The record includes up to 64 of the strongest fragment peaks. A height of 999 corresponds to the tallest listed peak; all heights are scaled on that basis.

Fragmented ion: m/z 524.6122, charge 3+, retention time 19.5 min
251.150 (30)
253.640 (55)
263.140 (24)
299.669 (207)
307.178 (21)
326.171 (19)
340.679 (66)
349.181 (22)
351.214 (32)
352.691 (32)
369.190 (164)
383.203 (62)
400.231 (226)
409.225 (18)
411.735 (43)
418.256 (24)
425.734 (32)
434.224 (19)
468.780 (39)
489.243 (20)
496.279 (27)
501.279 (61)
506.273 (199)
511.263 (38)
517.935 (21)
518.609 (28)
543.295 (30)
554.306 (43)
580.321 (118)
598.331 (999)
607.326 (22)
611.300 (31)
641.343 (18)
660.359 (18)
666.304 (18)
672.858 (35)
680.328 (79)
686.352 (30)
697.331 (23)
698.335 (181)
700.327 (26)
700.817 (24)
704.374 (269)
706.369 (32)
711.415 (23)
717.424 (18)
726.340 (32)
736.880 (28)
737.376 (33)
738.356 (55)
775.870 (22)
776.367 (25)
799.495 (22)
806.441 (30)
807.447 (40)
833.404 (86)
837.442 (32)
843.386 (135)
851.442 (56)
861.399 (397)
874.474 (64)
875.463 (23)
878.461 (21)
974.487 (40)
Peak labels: 704.374 y6, 400.231 y7-H2O(2+), 506.273 y4, 369.190 b7-H2O(2+), 340.679 b6-H2O(2+), 874.474 y8, 851.442 b8-NH3, 738.356 b7-NH3, 253.640 y4(2+), 672.858 y12(2+), 737.376 b7-H2O, 352.691 y6(2+), 425.734 b8-H2O(2+), 543.295 b5-H2O, 518.609 parent-H2O(3+), 607.326 y5, 489.243 y4-NH3
Peptide: QVYVAHGIPTPAYR
Confidence: probable, 90%
Modified residues: none
Elemental formula: C73H110N20O19
Calculated monoisotopic mass: 1570.8256 Da
Protein: D-alanine--D-alanine ligase (ddl, A0A7Y4MR59)
Location: 115-128
Measured neutral mass: 1570.815 Da
Residues the ladder does not order: Q1-V2, Y3-H6, G7-I8, P11-R14

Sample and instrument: The analysed material came from Myxococcus xanthus. Recorded for this sample: material: cells; treatment: biotin 100 µM and cephalexin 35 µg/ml; time: 4 h; medium: 1% CTT liquid medium; extract: streptavidin enrichment of biotinylated proteins, on-bead tryptic digest. For digestion, trypsin was used. Spectra were acquired by HCD fragmentation; the instrument was Orbitrap Exploris 480.